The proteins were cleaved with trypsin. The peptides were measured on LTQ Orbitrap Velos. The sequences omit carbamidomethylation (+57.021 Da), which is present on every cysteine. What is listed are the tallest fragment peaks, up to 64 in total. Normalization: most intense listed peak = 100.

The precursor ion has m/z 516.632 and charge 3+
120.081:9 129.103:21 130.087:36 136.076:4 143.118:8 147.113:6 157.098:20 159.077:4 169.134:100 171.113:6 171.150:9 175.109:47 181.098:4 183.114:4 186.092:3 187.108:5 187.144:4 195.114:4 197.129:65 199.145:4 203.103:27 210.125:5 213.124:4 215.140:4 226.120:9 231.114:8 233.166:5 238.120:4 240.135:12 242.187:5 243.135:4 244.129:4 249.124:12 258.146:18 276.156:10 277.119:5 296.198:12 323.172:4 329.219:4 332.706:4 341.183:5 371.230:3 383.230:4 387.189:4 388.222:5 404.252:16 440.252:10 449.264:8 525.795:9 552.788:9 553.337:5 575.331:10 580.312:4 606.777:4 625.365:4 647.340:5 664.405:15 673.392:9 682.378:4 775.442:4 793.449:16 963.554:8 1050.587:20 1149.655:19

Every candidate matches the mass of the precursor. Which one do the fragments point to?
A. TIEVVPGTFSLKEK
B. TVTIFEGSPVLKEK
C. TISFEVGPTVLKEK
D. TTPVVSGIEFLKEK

Option D.

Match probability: 99%
Peaks accounted for: imm(F) = 120.081, y1-H2O = 129.103, y1-NH3 = 130.087, y1 = 147.113, a2 = 175.109, b2 = 203.103, int VSG-H2O = 226.120, int VSG = 244.129, y2-H2O = 258.146, y2 = 276.156, int PVV = 296.198, y5++ = 332.706, int LKE = 371.230, int PVVS = 383.230, int SGIE = 387.189, y6-H2O++ = 388.222, y3 = 404.252, int PVVSG = 440.252, y12+++ = 449.264, y9++ = 525.795, int PVVSGI = 553.337, y10++ = 575.331, y5 = 664.405, y12++ = 673.392, y6-H2O = 775.442, y6 = 793.449, y8 = 963.554, y9 = 1050.587, y10 = 1149.655